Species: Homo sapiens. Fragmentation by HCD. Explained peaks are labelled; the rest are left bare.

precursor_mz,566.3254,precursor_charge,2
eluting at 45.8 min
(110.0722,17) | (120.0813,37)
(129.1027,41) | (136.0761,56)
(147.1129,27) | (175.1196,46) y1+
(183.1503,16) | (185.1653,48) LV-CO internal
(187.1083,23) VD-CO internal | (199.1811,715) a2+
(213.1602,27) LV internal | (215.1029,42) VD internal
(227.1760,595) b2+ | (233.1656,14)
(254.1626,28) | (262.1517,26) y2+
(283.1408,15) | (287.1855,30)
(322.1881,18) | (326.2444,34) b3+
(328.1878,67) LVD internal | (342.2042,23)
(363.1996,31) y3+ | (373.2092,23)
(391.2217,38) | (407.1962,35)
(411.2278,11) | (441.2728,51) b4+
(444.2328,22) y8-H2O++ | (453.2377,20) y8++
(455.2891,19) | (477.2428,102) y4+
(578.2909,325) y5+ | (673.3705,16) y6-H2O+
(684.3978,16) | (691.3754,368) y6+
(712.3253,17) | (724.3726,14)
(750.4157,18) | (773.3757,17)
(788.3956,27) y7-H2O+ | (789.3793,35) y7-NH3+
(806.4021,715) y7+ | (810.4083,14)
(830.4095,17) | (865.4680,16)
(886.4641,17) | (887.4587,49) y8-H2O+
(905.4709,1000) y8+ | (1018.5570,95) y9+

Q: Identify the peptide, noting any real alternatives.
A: LLVDLTNTSR
ID confidence: 99%
Runners-up: nothing close

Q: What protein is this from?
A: mRNA-capping enzyme (RNGTT, O60942), residues 63 to 72.

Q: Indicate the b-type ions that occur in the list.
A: b2, b3 and b4.

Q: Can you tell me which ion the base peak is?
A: The peak at m/z 905.4709 is y8+: the last 8 residues (VDLTNTSR), charge 1+.